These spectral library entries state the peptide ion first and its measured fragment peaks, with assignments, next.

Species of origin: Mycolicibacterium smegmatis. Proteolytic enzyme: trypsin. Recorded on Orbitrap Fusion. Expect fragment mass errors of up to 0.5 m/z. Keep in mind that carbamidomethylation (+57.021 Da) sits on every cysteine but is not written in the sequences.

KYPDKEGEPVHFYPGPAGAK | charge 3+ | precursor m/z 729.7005
- 129.1	100.0 (y1-H2O)
- 130.1	13.8
- 136.1	13.1 (Imm-Y)
- 147.1	10.4 (y1)
- 169.1	5.8
- 181.1	5.8
- 193.0	5.1
- 213.1	10.0
- 226.1	6.5
- 235.1	13.8
- 244.1	7.5
- 247.1	17.6
- 274.2	10.2 (b2-H2O)
- 275.2	16.1 (y3)
- 285.1	7.1
- 292.1	20.6 (b2)
- 328.3	5.9 (y4-H2O)
- 341.2	14.4
- 385.2	8.2
- 443.2	10.1 (y5)
- 444.2	6.5
- 452.2	7.9
- 470.2	8.4
- 482.2	19.0 (y6-H2O)
- 495.9	10.8
- 500.3	13.4 (y6)
- 522.9	22.8 (y10^2 or b9^2)
- 542.4	5.5
- 569.0	10.1
- 597.3	69.8 (y7)
- 598.4	18.2 (y7 isotope)
- 619.9	21.9
- 620.6	9.7
- 632.3	12.4
- 633.1	41.6 (y18^3)
- 656.3	15.3
- 687.2	14.6 (y19^3)
- 689.0	25.4
- 714.6	11.9 (b12^2)
- 720.9	16.7
- 757.5	28.8
- 758.5	9.4
- 760.4	35.6 (y8)
- 778.7	13.6 (y15^2)
- 811.8	5.7
- 843.0	23.6
- 872.6	7.4
- 875.9	6.8
- 900.4	9.7 (y17^2)
- 907.5	15.6 (y9)
- 908.5	10.2 (y9 isotope)
- 917.4	12.1
- 918.5	17.0
- 948.7	60.1 (y18^2)
- 949.4	26.9
- 961.3	5.1
- 1044.6	10.9 (y10 or b9)
- 1045.6	5.5
- 1136.6	5.9
- 1143.6	6.4
- 1144.6	5.5
- 1240.7	11.9 (y12)
- 1242.7	5.0
- 1299.7	10.5
Confidence: 0.99

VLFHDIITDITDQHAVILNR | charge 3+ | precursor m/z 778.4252
- 120.2	48.5 (Imm-F)
- 129.1	93.3
- 130.1	78.9
- 136.1	66.8
- 147.1	53.7
- 157.0	43.8
- 159.1	74.5
- 169.1	63.6
- 175.2	95.3 (y1)
- 185.2	85.6 (a2)
- 187.2	48.3
- 197.2	100.0
- 201.1	54.1
- 212.2	36.0
- 213.1	61.3 (b2)
- 214.1	35.0
- 215.1	57.9
- 229.1	39.3
- 244.1	33.9
- 272.1	48.7
- 284.1	41.1
- 285.1	45.2
- 289.2	38.8 (y2)
- 339.3	39.0
- 353.2	34.1
- 355.2	38.5
- 398.2	37.8
- 400.2	36.8
- 411.7	64.7
- 418.8	37.6
- 438.3	34.3
- 469.3	33.9
- 497.3	37.2 (b4 or y4-H2O)
- 510.4	36.6
- 513.4	35.1
- 515.4	50.4 (y4)
- 555.4	33.6
- 567.4	38.7
- 612.4	35.1 (b5)
- 614.4	44.5 (y5)
- 641.4	39.7
- 644.4	46.9
- 659.2	43.3
- 669.8	41.7
- 680.4	41.6
- 685.4	79.9 (y6)
- 686.3	38.8 (y6 isotope)
- 696.2	36.9
- 697.3	37.0
- 698.2	42.1 (y12^2)
- 757.4	38.6
- 758.4	36.7
- 770.6	39.1
- 808.1	34.5
- 857.6	47.7
- 858.5	35.3
- 872.5	41.7
- 919.6	33.5
- 943.5	47.8
- 944.5	37.5
- 956.6	48.5
- 957.5	35.1
- 1037.5	36.6
- 1090.6	55.7
Confidence: 0.99

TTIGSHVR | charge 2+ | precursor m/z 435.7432
- 129.2	26.4
- 130.1	49.2
- 131.1	5.6
- 136.1	10.2
- 141.0	4.8
- 143.0	8.2
- 147.3	10.0
- 149.0	5.4
- 157.1	23.5 (y1-H2O)
- 158.1	8.7
- 159.1	10.5
- 166.3	4.5
- 167.1	4.1
- 168.1	3.8
- 169.1	4.3
- 171.2	4.0
- 172.2	4.5
- 175.2	59.8 (y1 or a2)
- 181.1	4.0
- 183.1	6.4
- 185.1	13.6 (b2-H2O)
- 187.1	25.1
- 197.2	5.2
- 203.1	25.3 (b2)
- 215.3	3.9
- 217.3	3.8
- 225.0	4.9
- 226.1	6.5
- 232.1	8.8
- 233.1	8.7
- 237.2	3.9
- 240.1	4.0
- 241.0	8.1
- 249.8	8.2 (y4^2)
- 274.2	9.1 (y2)
- 278.2	10.7 (y5^2)
- 282.1	10.3
- 299.5	5.7
- 306.1	5.6
- 313.1	6.8
- 334.9	11.4 (y6^2)
- 350.1	5.6
- 357.3	8.8
- 394.1	7.2
- 395.2	8.5
- 397.2	6.7
- 404.9	6.0
- 411.3	11.8 (y3)
- 448.3	4.1
- 466.3	8.8
- 494.4	4.8
- 498.3	17.9 (y4)
- 537.2	5.3 (y5-H2O)
- 538.3	6.4 (y5-NH3)
- 539.3	4.9
- 555.3	100.0 (y5)
- 556.4	20.5 (y5 isotope)
- 602.4	4.0
- 634.3	3.7
- 651.2	4.0
- 668.4	69.0 (y6)
- 669.4	16.5 (y6 isotope)
- 671.3	4.6
- 769.4	4.9 (y7)
Confidence: 0.99

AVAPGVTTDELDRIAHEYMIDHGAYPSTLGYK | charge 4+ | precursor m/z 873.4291
- 129.1	18.2 (y1-H2O)
- 130.1	19.8 (y1-NH3)
- 136.1	19.8 (Imm-Y)
- 143.1	52.0 (a2)
- 147.2	15.9 (y1)
- 155.1	32.2
- 159.1	21.5
- 171.1	76.9 (b2)
- 173.1	12.3
- 175.1	16.7
- 185.1	11.4
- 200.2	12.0
- 201.1	23.0
- 226.2	19.8
- 242.1	18.9 (b3)
- 254.2	16.7
- 297.1	12.6
- 310.2	12.7 (y2)
- 440.3	10.1
- 511.4	16.3
- 597.5	26.8 (y11^2)
- 612.3	16.4
- 690.0	10.4
- 703.5	12.3
- 709.3	10.6
- 725.4	15.2
- 731.9	15.8
- 765.4	27.9 (y7)
- 774.9	25.3 (y20^3)
- 797.5	15.3
- 802.4	14.3
- 803.9	18.1
- 808.9	25.7
- 813.4	87.0 (y21^3)
- 849.8	16.1
- 858.7	15.2 (y15^2)
- 893.8	40.0 (y23^3)
- 925.5	26.0
- 928.5	14.6 (y8)
- 932.5	22.6 (y24^3)
- 937.1	16.0
- 965.8	32.0 (y25^3)
- 966.6	26.7
- 980.9	23.9
- 993.8	19.4
- 999.7	84.2 (y9)
- 1000.5	34.5
- 1003.8	22.0
- 1032.7	50.1 (y27^3)
- 1047.4	20.8
- 1051.8	70.8 (y28^3)
- 1056.6	32.4 (y10)
- 1057.8	18.7
- 1084.1	100.0
- 1085.0	20.0
- 1101.8	12.6
- 1107.9	34.4 (y30^3)
- 1146.2	11.1
- 1152.6	11.3
- 1161.7	21.9 (y20^2)
- 1193.6	14.9 (y11)
- 1194.7	11.6 (y11 isotope)
- 1243.3	15.7
- 1344.3	10.7
Confidence: 0.99

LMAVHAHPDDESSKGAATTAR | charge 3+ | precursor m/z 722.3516
- 129.1	38.1
- 169.2	32.1
- 175.1	19.6 (y1)
- 181.1	7.7
- 209.1	22.4
- 216.2	11.0
- 217.2	40.0 (a2)
- 218.1	5.7
- 235.1	6.3
- 245.1	40.0 (b2)
- 246.2	8.9 (y2)
- 308.2	12.8
- 316.1	33.3 (b3)
- 317.1	6.8
- 328.1	28.4
- 346.2	8.0
- 347.2	6.8
- 379.2	11.4
- 387.3	8.8 (a4)
- 388.3	18.8 (y8^2)
- 432.1	6.8
- 445.3	5.8
- 448.3	12.9 (y4)
- 457.2	6.4
- 475.3	10.5 (y10^2)
- 516.3	12.6
- 519.3	14.8 (y5)
- 520.2	9.7
- 524.3	9.8 (a5)
- 531.4	8.8
- 539.7	10.3 (y11^2)
- 552.3	11.6 (b5)
- 584.6	23.9 (y17^3)
- 587.7	10.7
- 590.3	17.8 (y6)
- 597.6	12.4 (y12^2)
- 617.5	11.0 (y18^3)
- 623.3	14.1 (b6)
- 641.0	10.1 (b19^3 or y19^3)
- 647.4	100.0 (y7)
- 648.3	34.3 (y7 isotope)
- 685.0	13.4 (y20^3)
- 690.5	20.9
- 703.6	84.3 (y14^2)
- 704.6	9.3
- 732.4	13.1 (a7)
- 760.5	19.8 (b7)
- 763.1	34.2 (y15-H2O^2)
- 772.1	38.2 (y15^2)
- 775.5	12.9 (y8)
- 807.6	25.0 (y16^2)
- 862.5	11.4 (y9)
- 867.2	9.8
- 876.1	38.0 (y17^2)
- 876.9	12.3
- 925.6	7.5 (y18^2)
- 949.6	12.8 (y10)
- 961.2	29.0 (y19^2)
- 962.0	9.1
- 1026.8	9.1 (y20^2)
- 1078.5	6.8 (y11)
- 1193.5	6.0 (y12)
- 1405.8	13.4 (y14)
- 1406.8	7.2 (y14 isotope)
Confidence: 0.99